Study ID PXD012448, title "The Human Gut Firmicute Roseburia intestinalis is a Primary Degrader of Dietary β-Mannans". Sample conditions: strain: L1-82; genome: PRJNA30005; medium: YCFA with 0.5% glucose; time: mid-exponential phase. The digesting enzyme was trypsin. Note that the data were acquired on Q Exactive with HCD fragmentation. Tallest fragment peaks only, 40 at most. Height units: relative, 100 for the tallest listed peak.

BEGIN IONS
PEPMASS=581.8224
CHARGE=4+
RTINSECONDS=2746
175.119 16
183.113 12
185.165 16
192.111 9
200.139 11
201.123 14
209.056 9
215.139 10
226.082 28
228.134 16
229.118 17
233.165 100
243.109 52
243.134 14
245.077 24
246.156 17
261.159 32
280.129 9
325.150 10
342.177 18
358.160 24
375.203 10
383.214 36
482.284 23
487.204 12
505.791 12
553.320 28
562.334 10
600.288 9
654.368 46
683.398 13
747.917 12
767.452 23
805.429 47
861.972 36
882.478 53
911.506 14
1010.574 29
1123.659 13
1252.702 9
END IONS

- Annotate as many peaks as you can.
  - 175.119: y1
- 192.111: y3^2
- 200.139: internal LN-CO
- 201.123: internal ID-CO
- 215.139: internal IT
- 228.134: internal LN
- 229.118: internal ID
- 233.165: a2
- 243.109: internal NQ
- 243.134: internal EL
- 245.077: internal DE
- 246.156: y2
- 261.159: b2
- 342.177: internal NQV
- 358.160: internal IDE
- 375.203: b3
- 383.214: y3
- 482.284: y4
- 487.204: internal DELE
- 505.791: y9^2
- 553.320: y5
- 562.334: y10^2
- 654.368: y6
- 683.398: y12^2
- 747.917: y13^2
- 767.452: y7
- 805.429: y14^2
- 861.972: y15^2
- 882.478: y8
- 911.506: y16^2
- 1010.574: y9
- 1123.659: y10
- 1252.702: y11

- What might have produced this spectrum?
  FLNQVIDELELKDITAVHAR
Certainty: almost certain

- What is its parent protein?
  Ribosomal RNA small subunit methyltransferase G (rsmG, C7GCL4), residues 114 to 133.

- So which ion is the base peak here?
  At m/z 233.165 the ion is a2, which denotes the first 2 residues (FL), charge 1+, minus CO.